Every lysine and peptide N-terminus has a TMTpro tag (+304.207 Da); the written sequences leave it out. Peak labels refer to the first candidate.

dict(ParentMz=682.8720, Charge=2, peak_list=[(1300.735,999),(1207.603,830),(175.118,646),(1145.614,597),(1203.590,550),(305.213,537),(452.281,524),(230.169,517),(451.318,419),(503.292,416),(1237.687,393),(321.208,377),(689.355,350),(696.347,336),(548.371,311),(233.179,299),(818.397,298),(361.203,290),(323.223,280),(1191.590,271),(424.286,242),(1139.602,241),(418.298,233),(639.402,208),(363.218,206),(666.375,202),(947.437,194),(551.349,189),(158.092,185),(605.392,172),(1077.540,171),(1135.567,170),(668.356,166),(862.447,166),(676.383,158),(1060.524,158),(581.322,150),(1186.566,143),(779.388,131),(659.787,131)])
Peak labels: y1-NH3 at 158.09, y1 at 175.12, intact tag at 305.21, b1 at 418.30, y5 at 503.29, b3 at 676.38, y7 at 689.36, y8 at 818.40, b5 at 862.45, y9 at 947.44, b8 at 1077.54
Proposed peptide: LEEGEASGLR - 0.99
PTMs: only the fixed ones; Elemental formula: C51[13C]7H98N14[15N]2O21; Mass error: +1.9 ppm; Explained intensity: 26%; Bonds covered: 6 of 9; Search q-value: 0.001; Organism: Mus musculus; Neutral mass: 1363.729 Da; Order not fixed by the main ion series: G4-E5, A6-G8

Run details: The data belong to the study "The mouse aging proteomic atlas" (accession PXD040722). Taxonomy: Mus musculus. Experimental condition: strain: C57BL/6J; genotype: wild type; mixed in run: ages 6, 15, 24 and 30 months. Peptides were produced with trypsin as the protease. Instrument: Orbitrap Fusion Lumos.